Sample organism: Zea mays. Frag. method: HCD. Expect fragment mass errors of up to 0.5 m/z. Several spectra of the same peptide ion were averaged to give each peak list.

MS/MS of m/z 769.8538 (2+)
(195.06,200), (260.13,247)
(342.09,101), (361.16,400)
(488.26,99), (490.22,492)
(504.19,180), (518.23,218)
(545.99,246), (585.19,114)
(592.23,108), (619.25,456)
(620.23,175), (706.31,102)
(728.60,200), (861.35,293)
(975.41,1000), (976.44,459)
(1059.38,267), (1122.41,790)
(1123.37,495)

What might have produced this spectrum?
ETSVM[Oxidation]NNQEETLK - 0.99

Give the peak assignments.
  260.13 y2
  361.16 y3
  488.26 y8 2+
  490.22 y4
  619.25 y5
  620.23 y5 isotope
  861.35 y7
  975.41 y8
  976.44 y8 isotope
  1122.41 y9
  1123.37 y9 isotope

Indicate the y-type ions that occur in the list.
y2, y3, y4, y5, y7, y8 and y9.

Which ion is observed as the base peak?
m/z: 975.41 | Ion: y8 | Description: the last 8 residues (NNQEETLK), charge 1+

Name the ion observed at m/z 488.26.
m/z 488.26, ion y8 2+, the last 8 residues (NNQEETLK), charge 2+.